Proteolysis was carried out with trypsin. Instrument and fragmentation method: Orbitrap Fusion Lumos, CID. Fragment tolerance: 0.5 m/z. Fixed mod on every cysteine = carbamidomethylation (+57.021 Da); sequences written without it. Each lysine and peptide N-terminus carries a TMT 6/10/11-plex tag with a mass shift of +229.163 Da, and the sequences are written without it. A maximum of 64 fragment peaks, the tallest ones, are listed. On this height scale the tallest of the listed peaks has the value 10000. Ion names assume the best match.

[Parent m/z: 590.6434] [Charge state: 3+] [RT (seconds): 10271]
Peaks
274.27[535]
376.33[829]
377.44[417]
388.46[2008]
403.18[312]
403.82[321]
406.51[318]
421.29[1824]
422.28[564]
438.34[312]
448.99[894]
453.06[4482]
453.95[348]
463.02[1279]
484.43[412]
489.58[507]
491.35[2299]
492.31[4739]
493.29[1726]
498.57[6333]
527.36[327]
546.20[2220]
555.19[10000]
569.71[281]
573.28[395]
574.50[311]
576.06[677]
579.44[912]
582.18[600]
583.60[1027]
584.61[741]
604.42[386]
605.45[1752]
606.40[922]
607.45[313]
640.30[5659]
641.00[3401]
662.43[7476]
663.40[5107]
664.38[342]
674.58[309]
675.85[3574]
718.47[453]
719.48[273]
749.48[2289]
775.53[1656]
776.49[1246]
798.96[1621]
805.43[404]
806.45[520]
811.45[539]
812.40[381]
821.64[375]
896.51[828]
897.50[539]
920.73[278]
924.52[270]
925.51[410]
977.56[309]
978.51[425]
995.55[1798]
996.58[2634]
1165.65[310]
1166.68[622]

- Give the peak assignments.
  274.27 is y2 | 421.29 is y3 | 492.31 is y4 | 605.45 is y5 | 662.43 is y6 | 775.53 is y7 | 388.46 is y7++ | 896.51 is b5 | 448.99 is b5++ | 995.55 is b6 | 498.57 is b6++ | 555.19 is b7++ | 1165.65 is b8 | 583.60 is b8++ | 640.30 is b9++ | 675.85 is b10++ | 718.47 is b4-H2O | 977.56 is b6-H2O | 579.44 is a3 | 422.28 is y3 M+1 | 493.29 is y4 M+1 | 606.40 is y5 M+1 | 719.48 is b4-H2O M+1 | 897.50 is b5 M+1

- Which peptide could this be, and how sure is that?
  TFEECVLGLAM[+15.9949]VR - 0.99

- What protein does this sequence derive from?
  Pre-mRNA-processing factor 39 (PRPF39, Q86UA1), residues 446 to 458.

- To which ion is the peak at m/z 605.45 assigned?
  The ion y5 gives the peak at m/z 605.45; it corresponds to the last 5 residues (LAMVR), charge 1+.

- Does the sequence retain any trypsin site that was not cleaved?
  Zero missed sites.